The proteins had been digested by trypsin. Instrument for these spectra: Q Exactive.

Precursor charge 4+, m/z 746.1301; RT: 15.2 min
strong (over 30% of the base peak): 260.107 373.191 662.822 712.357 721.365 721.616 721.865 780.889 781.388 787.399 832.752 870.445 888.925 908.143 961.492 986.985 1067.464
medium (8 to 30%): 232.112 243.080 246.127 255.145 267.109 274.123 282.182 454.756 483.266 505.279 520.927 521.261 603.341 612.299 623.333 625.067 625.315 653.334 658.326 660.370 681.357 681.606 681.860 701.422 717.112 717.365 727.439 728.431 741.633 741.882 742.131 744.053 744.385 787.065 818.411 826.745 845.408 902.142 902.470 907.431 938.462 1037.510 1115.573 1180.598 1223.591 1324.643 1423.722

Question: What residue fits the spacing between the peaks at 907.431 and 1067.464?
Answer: Gap of 160.033 observed, consistent with residue mass 160.031 for cysteine (C) with carbamidomethylation.

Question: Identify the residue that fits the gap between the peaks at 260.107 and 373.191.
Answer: That is a gap of 113.084, so it matches leucine or isoleucine (L/I) (residue mass 113.084).

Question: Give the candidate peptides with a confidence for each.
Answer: VC[+57.0215]LLHEK[+28.0313]TPVSEHVTK[+28.0313]C[+57.0215]C[+57.0215]SGSLVER
Confidence in the match: probable

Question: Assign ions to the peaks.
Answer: 832.752 [y21^3] | 908.143 [y23^3] | 260.107 [b2] | 870.445 [y22^3] | 888.925 [y15^2] | 781.388 [y13^2+i] | 721.865 [y24^4+2i] | 986.985 [y17^2] | 780.889 [y13^2] | 721.616 [y24^4+i] | 712.357 [y12^2] | 373.191 [b3] | 961.492 [y24^3] | 662.822 [y11^2] | 787.399 [y20^3+i] | 721.365 [y24^4] | 1067.464 [y9] | 1324.643 [y11] | 787.065 [y20^3] | 1037.510 [y18^2] | 742.131 [p-17^4+i] | 741.882 [p-17^4] | 681.606 [y23^4+i] | 744.385 [y19^3+i] | 246.127 [C[+57.0215]L-28 internal] | 521.261 [y13^3+i] | 907.431 [y8] | 232.112 [a2] | 658.326 [y17^3] | 520.927 [y13^3] | 681.860 [y23^4+2i] | 505.279 [b8^2] | 681.357 [y23^4] | 660.370 [y6] | 845.408 [y14^2] | 612.299 [y10^2] | 744.053 [y19^3] | 1223.591 [y10] | 1115.573 [y19^2] | 454.756 [b7^2] | 274.123 [C[+57.0215]L internal] | 741.633 [p-18^4] | 938.462 [y16^2] | 623.333 [b5] | 267.109 [HE internal]